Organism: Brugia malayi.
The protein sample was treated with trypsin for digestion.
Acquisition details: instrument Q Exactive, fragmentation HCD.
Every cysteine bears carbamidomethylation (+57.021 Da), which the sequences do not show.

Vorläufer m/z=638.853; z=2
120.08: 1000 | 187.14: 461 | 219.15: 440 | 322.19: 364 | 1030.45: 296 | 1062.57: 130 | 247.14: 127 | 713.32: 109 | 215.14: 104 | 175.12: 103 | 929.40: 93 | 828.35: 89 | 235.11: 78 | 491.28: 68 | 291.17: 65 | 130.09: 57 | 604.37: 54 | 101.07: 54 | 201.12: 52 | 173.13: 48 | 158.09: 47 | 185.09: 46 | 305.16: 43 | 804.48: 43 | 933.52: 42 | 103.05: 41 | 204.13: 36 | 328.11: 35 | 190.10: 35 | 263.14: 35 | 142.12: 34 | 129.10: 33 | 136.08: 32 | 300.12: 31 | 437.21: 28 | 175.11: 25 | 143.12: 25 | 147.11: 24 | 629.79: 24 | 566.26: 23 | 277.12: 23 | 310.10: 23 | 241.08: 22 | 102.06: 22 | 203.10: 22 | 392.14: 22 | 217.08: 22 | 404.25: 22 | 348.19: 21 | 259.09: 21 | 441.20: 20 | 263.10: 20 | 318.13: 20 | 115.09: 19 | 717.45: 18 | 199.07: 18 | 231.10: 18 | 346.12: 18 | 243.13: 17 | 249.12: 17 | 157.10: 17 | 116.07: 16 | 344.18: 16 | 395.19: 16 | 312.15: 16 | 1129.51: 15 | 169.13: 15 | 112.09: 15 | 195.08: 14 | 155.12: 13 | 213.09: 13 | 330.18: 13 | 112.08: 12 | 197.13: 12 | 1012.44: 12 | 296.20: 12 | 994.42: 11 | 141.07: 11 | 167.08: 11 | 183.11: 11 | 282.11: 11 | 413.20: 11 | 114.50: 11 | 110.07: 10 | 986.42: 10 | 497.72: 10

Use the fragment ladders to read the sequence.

From precursor m/z 638.853 and charge 2+, the neutral mass comes to 1275.691 Da.

Beginning at water plus a proton (19.018), read the y ions from the C-terminus:
y1 147.11: +128.09 = K
y2 204.13: +57.02 = G
y3 291.17: +87.04 = S
y4 404.25: +113.08 = L/I
y5 491.28: +87.03 = S
y6 604.37: +113.09 = L/I
y7 717.45: +113.08 = L/I
y8 804.48: +87.03 = S
y9 933.52: +129.04 = E
y10 1062.57: +129.05 = E
MH+ - last y ion: 214.13 = a gap that fits L/I + T (order open)

b series, N-terminal end first, starting from the mass of a proton (1.007):
b2 215.14: +214.13 = a gap that fits L/I + T (order open)
b3 344.18: +129.04 = E

That gives [214.13]EESLLSLSGK; these steps do not settle the rest. Any L could be I.

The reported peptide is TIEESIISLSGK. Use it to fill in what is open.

214.13 = TI (calculated 214.132)
Whole peptide: calculated 1275.692 Da, measured 1275.691.

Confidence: firm, 99%
Peak labels: imm E (102.06), y1-18 (129.10), y1-17 (130.09), y1 (147.11), a2 (187.14), b2-18 (197.13), y2 (204.13), b2 (215.14), y3 (291.17), internal EES-18 (328.11), b3 (344.18), internal EES (346.12), y4 (404.25), y5 (491.28), y6 (604.37), y7 (717.45), y8 (804.48), y9 (933.52), y10 (1062.57)
Likely also present: FVTTDFEDFR (2+, m/z 638.80): y1 (175.12), b2 (247.14), y2 (322.19), b3 (348.19), y3 (437.21), y4 (566.26), y5 (713.32), y6 (828.35), y7 (929.40), y8 (1030.45), y9 (1129.51)